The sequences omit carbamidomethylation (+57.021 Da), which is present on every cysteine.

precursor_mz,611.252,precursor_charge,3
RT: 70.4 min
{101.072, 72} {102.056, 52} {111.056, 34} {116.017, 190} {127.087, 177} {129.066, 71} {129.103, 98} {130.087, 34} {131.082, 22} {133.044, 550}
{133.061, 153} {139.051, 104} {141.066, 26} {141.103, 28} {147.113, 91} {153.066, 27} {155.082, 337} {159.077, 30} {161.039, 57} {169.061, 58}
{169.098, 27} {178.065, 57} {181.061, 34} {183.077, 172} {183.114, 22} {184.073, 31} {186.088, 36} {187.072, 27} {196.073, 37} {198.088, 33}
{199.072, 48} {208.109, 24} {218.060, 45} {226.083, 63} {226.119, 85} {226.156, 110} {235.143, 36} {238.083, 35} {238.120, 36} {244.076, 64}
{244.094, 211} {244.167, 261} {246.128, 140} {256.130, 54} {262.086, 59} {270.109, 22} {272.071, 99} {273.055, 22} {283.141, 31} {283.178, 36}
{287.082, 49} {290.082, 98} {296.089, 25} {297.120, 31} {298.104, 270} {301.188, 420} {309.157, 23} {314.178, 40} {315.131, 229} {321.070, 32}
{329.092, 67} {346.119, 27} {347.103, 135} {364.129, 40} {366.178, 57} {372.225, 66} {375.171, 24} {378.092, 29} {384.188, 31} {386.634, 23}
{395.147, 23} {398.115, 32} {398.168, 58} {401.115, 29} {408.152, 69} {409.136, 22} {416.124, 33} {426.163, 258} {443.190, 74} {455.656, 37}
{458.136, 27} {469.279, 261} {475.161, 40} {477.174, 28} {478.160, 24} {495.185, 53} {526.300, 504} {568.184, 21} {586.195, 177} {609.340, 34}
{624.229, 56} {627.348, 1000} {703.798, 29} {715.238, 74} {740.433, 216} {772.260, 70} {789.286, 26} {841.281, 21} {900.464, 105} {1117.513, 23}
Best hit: [Gln->pyro-Glu]-QADQCEGCCITGPAGPK
Certainty: 99%
Close rivals: none in contention
Modified residues: cyclisation to pyroglutamate on the N-terminus | Monoisotopic mass: 1830.7335 Da | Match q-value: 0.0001 | Protein's organism: Brugia malayi | Precursor neutral mass: 1830.734 Da
Fragment annotation:
147.113: y1
244.167: y2
301.188: y3
372.225: y4
469.279: y5
235.143: y5++
526.300: y6
627.348: y7
314.178: y7++
740.433: y8
900.464: y9
1117.513: y11
703.798: y13++
183.077: b2
298.104: b3
426.163: b4
586.195: b5
715.238: b6
772.260: b7
129.103: y1-H2O
130.087: y1-NH3
226.156: y2-H2O
283.178: y3-H2O
609.340: y7-H2O
408.152: b4-H2O
409.136: b4-NH3
568.184: b5-H2O
155.082: a2
270.109: a3
398.168: a4
129.066: internal AG
131.082: internal TG-CO
141.066: internal TG-H2O
141.103: internal PA-CO
159.077: internal TG
169.098: internal PA
187.072: internal AD
218.060: internal GC
226.119: internal GPA
238.120: internal TGP-H2O
244.094: internal DQ
256.130: internal TGP
262.086: internal CE-CO
272.071: internal CE-H2O
283.141: internal GPAG
290.082: internal CE
315.131: internal ADQ
321.070: internal CC
329.092: internal CEG-H2O
347.103: internal CEG
375.171: internal CIT
378.092: internal GCC
475.161: internal ADQC
101.072: immonium Q
102.056: immonium E
133.044: immonium C(cam)

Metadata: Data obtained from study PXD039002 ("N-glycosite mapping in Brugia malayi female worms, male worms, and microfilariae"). Sample: Brugia malayi. The protein sample was treated with trypsin for digestion. Spectrometer: Q Exactive.